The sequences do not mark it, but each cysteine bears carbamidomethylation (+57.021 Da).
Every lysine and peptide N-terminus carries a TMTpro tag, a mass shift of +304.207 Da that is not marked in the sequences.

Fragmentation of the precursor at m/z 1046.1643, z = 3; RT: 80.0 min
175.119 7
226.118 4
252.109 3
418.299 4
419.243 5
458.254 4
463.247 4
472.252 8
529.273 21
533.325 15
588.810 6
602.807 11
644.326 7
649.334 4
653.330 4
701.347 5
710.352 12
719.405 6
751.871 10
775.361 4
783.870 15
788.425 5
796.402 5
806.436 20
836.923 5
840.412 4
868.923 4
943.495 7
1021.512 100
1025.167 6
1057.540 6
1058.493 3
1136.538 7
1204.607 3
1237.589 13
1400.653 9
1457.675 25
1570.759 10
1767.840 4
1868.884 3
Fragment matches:
175.119 → y1 +R
419.243 → y3 +LM
649.334 → y5 +TE
796.402 → y6 +F
1021.512 → y8 +PQ
1136.538 → y9 +D
1237.589 → y10 +T
1400.653 → y11 +Y
1457.675 → y12 +G
1570.759 → y13 +L
418.299 → b1 +L
533.325 → b2 +D
719.405 → b3 +W
806.436 → b4 +S
943.495 → b5 +H
472.252 → b5^2+
1057.540 → b6 +N
529.273 → b6^2+
1204.607 → b7 +F
602.807 → b7^2+
653.330 → b8^2+ +T
710.352 → b9^2+ +N
783.870 → b10^2+ +M(ox)
840.412 → b11^2+ +L
868.923 → b12^2+ +G
1058.493 → b15^2+ +YTD
1767.840 → y15-CH4SO
1868.884 → y16-CH4SO
788.425 → b4-H2O
463.247 → b5-H2O^2+
644.326 → b8-H2O^2+
701.347 → b9-H2O^2+
775.361 → b10-NH3^2+
226.118 → internal PQ
252.109 → internal HN
Interpretation: LDWSHNFTNM(ox)LGYTDPQFTELMR
Certainty: confident
Modifications: oxidation on M10; Monoisotopic mass: 3135.4755 Da; Precursor error: -1.4 ppm; Explained intensity: 93%; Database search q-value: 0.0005

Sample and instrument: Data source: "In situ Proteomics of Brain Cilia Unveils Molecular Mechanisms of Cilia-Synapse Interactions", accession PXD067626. Sample origin: Mus musculus. The protein sample was treated with trypsin for digestion. The data were collected using HCD fragmentation.